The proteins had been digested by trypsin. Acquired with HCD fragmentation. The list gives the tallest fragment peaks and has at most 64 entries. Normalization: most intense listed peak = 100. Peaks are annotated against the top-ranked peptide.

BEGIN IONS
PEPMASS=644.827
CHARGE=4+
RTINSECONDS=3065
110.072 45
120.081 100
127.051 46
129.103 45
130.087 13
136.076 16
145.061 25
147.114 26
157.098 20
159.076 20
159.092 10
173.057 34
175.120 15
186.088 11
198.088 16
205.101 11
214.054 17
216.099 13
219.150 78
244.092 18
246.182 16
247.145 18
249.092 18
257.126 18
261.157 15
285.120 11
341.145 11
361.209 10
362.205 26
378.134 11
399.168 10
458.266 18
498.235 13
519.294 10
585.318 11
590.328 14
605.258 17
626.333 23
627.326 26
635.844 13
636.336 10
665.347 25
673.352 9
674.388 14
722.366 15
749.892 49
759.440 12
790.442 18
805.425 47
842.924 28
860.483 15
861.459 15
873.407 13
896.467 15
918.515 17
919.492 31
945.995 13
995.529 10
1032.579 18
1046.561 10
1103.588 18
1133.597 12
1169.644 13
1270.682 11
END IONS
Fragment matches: 147.114: y1 +K; 261.157: y2 +N; 362.205: y3 +T; 759.440: y7; 860.483: y8 +T; 1046.561: y9 +W; 1133.597: y10 +S; 896.467: y16^2; 945.995: y17^2 +V; 995.529: y18^2 +V; 173.057: b2 +GD; 244.092: b3 +A; 722.366: b15^2; 129.103: y1-H2O; 130.087: y1-NH3; 458.266: y4-NH3; 627.326: y11-NH3^2; 145.061: a2; 216.099: a3; 257.126: int GAQ; 110.072: immonium H; 159.092: immonium W
Best hit: GDASGAQVVAHELAHSWTGNLITNK
ID confidence: firm
Chemical formula: C111H174N34O37 | Calculated monoisotopic mass: 2575.2779 Da
Apparently also in the isolation window: TM(ox)EINPENAIMEELRK/3 at m/z 645.32, with 249.092: b2; 378.134: b3; 605.258: b5; 674.388: y5; 805.425: y6; 918.515: y7; 1103.588: y9